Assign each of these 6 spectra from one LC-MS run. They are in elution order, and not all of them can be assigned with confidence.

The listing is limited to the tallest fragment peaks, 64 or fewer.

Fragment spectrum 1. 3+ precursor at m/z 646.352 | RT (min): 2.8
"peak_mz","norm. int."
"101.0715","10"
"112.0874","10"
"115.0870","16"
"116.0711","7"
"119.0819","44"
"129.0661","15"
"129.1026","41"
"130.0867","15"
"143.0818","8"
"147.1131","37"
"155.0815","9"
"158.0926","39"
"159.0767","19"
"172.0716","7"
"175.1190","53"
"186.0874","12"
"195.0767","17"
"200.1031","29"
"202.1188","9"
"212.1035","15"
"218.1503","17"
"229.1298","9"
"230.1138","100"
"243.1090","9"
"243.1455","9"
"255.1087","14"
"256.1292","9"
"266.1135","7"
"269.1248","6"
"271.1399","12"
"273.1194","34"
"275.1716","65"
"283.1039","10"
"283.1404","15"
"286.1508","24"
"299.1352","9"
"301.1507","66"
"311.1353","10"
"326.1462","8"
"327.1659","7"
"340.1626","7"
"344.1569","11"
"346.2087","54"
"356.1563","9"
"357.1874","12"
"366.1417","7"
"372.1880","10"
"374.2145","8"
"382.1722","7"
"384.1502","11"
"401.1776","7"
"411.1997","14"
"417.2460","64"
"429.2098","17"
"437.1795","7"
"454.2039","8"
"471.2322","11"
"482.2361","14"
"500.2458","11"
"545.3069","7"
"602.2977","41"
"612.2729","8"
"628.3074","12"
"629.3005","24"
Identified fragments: nothing assigned
Suggested sequence: none found

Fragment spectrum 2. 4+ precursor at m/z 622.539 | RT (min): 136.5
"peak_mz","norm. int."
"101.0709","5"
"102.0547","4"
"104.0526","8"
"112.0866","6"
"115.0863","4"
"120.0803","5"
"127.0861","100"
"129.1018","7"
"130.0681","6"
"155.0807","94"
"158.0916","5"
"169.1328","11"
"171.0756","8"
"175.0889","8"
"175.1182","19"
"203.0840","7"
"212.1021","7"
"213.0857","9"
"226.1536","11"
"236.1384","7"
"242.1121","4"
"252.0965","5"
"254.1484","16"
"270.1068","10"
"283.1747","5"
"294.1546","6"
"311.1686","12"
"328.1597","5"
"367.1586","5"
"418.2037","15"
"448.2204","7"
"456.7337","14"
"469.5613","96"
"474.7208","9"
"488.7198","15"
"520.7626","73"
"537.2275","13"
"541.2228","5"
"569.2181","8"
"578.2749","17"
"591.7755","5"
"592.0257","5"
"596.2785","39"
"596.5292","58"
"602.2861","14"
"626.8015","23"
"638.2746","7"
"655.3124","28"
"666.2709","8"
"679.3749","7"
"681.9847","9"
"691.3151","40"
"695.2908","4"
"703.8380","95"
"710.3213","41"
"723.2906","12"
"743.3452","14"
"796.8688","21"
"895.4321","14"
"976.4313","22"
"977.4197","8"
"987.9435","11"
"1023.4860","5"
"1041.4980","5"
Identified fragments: nothing assigned
Suggested sequence: none found

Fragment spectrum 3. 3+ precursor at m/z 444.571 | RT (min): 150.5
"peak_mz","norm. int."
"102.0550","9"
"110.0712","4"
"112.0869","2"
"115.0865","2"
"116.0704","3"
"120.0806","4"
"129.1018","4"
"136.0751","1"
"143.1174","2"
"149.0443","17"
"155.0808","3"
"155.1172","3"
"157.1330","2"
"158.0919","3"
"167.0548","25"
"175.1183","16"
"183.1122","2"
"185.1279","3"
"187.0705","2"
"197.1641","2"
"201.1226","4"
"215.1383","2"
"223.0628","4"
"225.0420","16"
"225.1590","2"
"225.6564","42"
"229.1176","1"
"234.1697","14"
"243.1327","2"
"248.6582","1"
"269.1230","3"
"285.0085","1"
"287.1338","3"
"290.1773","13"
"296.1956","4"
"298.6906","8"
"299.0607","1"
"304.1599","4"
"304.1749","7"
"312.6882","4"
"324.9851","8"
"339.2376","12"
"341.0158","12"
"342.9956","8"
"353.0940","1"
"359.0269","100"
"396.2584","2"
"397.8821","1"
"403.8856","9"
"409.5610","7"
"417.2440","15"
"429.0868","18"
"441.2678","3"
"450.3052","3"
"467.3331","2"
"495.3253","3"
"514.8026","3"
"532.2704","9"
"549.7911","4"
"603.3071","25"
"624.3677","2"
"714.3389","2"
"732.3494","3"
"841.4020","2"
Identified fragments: nothing assigned
Suggested sequence: unknown

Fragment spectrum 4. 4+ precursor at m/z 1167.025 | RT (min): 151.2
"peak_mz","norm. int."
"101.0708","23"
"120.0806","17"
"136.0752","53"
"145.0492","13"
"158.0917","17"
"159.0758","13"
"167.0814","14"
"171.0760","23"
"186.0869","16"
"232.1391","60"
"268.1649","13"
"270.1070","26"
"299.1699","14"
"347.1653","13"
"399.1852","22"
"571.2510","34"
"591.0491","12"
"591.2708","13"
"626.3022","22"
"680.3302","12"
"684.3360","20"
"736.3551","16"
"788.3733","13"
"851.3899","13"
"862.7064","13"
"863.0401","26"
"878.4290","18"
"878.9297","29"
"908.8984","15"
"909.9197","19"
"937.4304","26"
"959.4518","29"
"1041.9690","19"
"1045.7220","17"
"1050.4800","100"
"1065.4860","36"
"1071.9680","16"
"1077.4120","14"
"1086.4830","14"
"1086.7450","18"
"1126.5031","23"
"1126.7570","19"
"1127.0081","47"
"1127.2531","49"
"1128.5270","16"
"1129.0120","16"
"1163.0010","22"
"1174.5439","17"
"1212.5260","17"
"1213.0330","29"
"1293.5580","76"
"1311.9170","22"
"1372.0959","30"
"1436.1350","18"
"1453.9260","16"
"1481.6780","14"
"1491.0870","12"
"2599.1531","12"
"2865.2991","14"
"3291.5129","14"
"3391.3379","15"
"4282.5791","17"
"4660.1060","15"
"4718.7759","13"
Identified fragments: nothing assigned
Suggested sequence: no reliable match

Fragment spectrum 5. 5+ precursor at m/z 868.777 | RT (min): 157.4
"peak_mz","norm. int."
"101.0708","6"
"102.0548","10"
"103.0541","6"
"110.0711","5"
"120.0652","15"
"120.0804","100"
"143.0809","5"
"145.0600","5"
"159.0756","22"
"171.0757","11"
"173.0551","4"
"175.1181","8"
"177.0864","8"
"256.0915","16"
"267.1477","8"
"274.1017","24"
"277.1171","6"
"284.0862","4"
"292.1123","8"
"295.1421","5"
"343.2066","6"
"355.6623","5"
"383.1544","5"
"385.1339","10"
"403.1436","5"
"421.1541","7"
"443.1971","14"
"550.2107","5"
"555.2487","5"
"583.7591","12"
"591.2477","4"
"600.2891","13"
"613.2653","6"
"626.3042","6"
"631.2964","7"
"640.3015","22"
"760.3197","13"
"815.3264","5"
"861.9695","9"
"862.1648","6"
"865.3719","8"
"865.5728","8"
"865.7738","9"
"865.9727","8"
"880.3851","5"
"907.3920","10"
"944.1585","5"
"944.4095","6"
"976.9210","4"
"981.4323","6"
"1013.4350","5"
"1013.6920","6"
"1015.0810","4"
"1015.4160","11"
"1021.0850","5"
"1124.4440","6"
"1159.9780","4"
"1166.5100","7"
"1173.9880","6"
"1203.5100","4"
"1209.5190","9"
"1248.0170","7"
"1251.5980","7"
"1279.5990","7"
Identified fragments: nothing assigned
Suggested sequence: unidentified

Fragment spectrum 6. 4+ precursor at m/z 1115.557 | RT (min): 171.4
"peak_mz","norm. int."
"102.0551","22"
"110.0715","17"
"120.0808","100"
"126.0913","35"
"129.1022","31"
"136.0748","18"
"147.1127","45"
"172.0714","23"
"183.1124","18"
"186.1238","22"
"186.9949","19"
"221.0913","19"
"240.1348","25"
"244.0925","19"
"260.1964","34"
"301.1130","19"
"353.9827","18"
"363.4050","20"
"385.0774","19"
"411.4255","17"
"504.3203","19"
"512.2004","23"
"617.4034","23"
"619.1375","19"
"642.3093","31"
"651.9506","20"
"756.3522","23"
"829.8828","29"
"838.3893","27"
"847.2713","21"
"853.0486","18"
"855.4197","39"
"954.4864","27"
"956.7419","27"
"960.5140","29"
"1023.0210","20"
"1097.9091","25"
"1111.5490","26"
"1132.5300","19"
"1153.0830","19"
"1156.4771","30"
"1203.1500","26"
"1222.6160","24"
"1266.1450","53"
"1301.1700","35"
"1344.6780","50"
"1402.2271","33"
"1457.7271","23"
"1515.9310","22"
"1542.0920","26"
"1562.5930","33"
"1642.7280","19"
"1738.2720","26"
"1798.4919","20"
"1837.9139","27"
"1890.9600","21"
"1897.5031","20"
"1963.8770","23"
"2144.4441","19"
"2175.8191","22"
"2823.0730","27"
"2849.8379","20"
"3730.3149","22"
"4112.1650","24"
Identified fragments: nothing assigned
Suggested sequence: no peptide assigned

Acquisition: Taxonomy: Brugia malayi. The sample: material: whole worms; time: adult male; treatment: PNGase F deglycosylation in 18O water; extract: total tryptic peptides (no enrichment). The digest was prepared with trypsin. Run on Q Exactive.